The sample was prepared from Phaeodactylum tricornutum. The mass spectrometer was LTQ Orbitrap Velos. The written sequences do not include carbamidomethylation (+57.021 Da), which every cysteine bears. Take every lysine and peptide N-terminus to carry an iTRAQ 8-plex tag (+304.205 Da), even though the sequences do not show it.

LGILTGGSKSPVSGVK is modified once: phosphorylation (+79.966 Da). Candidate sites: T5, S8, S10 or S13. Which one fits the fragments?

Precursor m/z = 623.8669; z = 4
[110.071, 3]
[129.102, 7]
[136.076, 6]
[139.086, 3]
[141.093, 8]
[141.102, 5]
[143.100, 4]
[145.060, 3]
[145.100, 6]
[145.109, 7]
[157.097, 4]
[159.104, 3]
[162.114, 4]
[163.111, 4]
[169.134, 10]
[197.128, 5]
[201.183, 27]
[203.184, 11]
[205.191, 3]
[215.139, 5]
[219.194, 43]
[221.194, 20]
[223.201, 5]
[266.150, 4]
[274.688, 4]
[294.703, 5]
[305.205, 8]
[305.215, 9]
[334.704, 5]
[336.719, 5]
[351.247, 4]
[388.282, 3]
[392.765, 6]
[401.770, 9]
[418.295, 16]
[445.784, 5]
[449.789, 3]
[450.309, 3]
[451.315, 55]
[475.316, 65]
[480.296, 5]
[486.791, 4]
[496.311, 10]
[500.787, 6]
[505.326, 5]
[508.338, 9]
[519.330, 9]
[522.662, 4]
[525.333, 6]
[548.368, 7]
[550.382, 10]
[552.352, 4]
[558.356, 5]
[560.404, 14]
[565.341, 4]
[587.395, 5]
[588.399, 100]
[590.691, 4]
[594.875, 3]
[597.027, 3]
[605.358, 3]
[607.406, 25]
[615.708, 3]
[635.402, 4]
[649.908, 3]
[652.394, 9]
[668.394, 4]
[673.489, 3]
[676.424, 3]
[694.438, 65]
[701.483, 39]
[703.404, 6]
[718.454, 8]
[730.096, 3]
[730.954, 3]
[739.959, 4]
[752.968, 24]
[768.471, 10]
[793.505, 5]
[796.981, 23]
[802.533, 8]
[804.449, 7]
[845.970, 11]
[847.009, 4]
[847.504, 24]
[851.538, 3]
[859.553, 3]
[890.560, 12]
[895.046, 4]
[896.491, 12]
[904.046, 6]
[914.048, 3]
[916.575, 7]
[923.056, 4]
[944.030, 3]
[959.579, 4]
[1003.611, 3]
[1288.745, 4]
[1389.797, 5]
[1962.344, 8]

The observation of b9(2+) at 718.454 and b8 at 1003.611 is consistent with S10 and inconsistent with S8. With the modification on S10 there is a fit to y6(2+) at 445.784, y4 at 694.438 and y6 at 890.560; with it on S13 there is not. Localization to S10 is in line with b9(2+) at 718.454, b5 at 802.533 and y11(2+) at 845.970; localization to T5 is not. The modified residue is S10: LGILTGGSKS(ph)PVSGVK.

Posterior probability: 99%
Matched peaks: GV-CO internal at 129.10, GS internal at 145.06, GV internal at 157.10, PV-CO internal at 169.13, PV internal at 197.13, LT internal at 215.14, whole tag at 305.22, b1 at 418.30, y6(2+) at 445.78, y1 at 451.32, b2 at 475.32, y7-H3PO4(2+) at 480.30, y2 at 550.38, a3 at 560.40, b3 at 588.40, y3 at 607.41, a4 at 673.49, y4-H2O at 676.42, y4 at 694.44, b4 at 701.48, b9(2+) at 718.45, y9-H3PO4(2+) at 739.96, b10-H3PO4(2+) at 752.97, y10-H3PO4(2+) at 768.47, y5 at 793.51, y11-H3PO4(2+) at 796.98, b5 at 802.53, y11(2+) at 845.97, y12-H3PO4(2+) at 847.50, b6 at 859.55, y6 at 890.56, y12(2+) at 896.49, y13-H3PO4(2+) at 904.05, b7 at 916.58, b14-H3PO4(2+) at 923.06, y13-H2O(2+) at 944.03, y7-H3PO4 at 959.58, b8 at 1003.61